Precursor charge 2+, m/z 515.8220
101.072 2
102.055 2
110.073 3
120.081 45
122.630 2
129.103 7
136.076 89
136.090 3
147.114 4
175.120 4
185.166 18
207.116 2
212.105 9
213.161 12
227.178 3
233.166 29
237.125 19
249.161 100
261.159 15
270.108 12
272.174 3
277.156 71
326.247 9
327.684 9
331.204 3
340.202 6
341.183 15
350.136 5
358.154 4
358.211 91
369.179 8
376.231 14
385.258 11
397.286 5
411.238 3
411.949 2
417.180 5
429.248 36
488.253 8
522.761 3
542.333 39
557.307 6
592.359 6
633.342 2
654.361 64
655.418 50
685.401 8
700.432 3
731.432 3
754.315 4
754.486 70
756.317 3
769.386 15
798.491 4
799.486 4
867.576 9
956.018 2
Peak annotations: 147.11 = y1 +K | 261.16 = y2 +N | 358.21 = y3 +P | 429.25 = y4 +A | 542.33 = y5 +L | 655.42 = y6 +I | 754.49 = y7 +V | 867.58 = y8 +L | 277.16 = b2 +YL | 129.10 = y1-H2O | 340.20 = y3-H2O | 341.18 = y3-NH3 | 411.24 = y4-H2O | 249.16 = a2 | 185.17 = LV-CO internal | 212.11 = PN internal | 213.16 = LV internal | 227.18 = IL internal | 326.25 = LVI internal | 397.29 = VILA internal | 136.08 = imm(Y)
Top hit: YLVILAPNK - almost certain
Chemical formula: C50H83N11O12 | Precursor mass error: +7.0 ppm | Intensity explained: 67% | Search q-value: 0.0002 | Protein match: AlgX/AlgJ SGNH hydrolase-like domain-containing protein (C3Y92_10845, A0A4V0YQW2) | Observed mass: 1029.629 Da

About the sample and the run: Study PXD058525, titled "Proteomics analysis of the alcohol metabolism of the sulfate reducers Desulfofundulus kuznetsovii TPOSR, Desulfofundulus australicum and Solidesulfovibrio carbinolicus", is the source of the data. Conditions of this sample: material: cells; genotype: wild type; treatment: electron donor: ethanol; dose: 20 mM; medium: sulfate basal medium with cobalt and vitamin B12; time: mid-exponential phase. The digestion used trypsin. Instrument: Orbitrap Exploris 480; fragmentation: HCD.